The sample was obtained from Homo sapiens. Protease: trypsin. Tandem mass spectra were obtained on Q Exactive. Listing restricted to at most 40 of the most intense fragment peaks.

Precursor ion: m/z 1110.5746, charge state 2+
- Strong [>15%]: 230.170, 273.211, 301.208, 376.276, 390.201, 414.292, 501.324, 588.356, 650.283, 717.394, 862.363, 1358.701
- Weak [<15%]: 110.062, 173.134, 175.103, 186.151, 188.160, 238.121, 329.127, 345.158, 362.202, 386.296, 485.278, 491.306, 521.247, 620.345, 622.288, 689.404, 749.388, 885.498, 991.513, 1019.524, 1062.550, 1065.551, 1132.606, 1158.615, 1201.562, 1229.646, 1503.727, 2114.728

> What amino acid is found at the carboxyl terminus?
That is lysine (K).

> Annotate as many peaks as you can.
376.276 [y1] | 491.306 [y2] | 620.345 [y3] | 749.388 [y4] | 991.513 [y6] | 1062.550 [y7] | 301.208 [b1] | 414.292 [b2] | 501.324 [b3] | 588.356 [b4] | 717.394 [b5] | 885.498 [b7] | 1158.615 [b9] | 1229.646 [b10] | 1358.701 [b11] | 273.211 [a1] | 386.296 [a2] | 689.404 [a5] | 329.127 [internal-PAC[Carbamidomethyl]] | 345.158 [internal-AC[Carbamidomethyl]L] | 230.170 [intact tag]

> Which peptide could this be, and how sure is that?
[TMT6plex]-ALSSEPAC[Carbamidomethyl]LAEIEEDK[TMT6plex] - confident, 99%

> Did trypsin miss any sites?
The peptide contains none.

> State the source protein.
DNA-dependent protein kinase catalytic subunit (PRKDC, P78527), residues 3340 to 3355.